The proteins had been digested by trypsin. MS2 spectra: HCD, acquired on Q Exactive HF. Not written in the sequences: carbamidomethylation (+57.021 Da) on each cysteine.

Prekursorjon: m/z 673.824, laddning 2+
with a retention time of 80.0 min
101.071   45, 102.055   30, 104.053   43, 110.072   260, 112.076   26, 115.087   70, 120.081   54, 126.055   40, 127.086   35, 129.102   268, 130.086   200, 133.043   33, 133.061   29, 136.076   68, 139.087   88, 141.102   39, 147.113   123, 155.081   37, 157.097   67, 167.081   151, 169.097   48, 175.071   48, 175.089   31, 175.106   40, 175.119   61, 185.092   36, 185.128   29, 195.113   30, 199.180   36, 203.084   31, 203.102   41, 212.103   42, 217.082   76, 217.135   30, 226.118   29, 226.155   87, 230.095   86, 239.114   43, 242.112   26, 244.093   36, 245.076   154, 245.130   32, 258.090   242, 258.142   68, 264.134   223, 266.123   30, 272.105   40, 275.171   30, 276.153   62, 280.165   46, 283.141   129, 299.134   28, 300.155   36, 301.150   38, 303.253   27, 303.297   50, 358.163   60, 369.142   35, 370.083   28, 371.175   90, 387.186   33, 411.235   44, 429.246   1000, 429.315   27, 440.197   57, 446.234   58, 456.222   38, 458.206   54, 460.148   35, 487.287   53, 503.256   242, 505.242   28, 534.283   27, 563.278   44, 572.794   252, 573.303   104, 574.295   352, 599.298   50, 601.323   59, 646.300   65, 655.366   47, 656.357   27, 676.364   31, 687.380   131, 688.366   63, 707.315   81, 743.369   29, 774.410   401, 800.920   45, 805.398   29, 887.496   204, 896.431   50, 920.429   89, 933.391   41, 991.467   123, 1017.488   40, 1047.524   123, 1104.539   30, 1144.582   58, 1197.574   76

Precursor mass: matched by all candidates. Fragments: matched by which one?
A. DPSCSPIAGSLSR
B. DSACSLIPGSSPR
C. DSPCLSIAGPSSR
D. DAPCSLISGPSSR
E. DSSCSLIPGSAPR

C (DSPCLSIAGPSSR). The matched b and y ions number 4 for A, 5 for B, 11 for C, 3 for D and 3 for E.

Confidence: high
Assigned peaks: 175.12 = y1 +R; 446.23 = y4 +PSS; 503.26 = y5 +G; 574.30 = y6 +A; 687.38 = y7 +I; 774.41 = y8 +S; 887.50 = y9 +L; 1047.52 = y10 +C; 1144.58 = y11 +P; 572.79 = y11(2+); 460.15 = b4; 175.07 = a2; 226.12 = internal AGP; 242.11 = internal GPS; 371.18 = internal PCL; 458.21 = internal SPCL; 133.04 = immonium C(cam)
Looks chimeric with: DELADEIANSSGK (2+, m/z 674.81): 147.11 = y1; 245.08 = b2; 358.16 = b3; 563.28 = y6; 676.36 = y7; 920.43 = y9; 991.47 = y10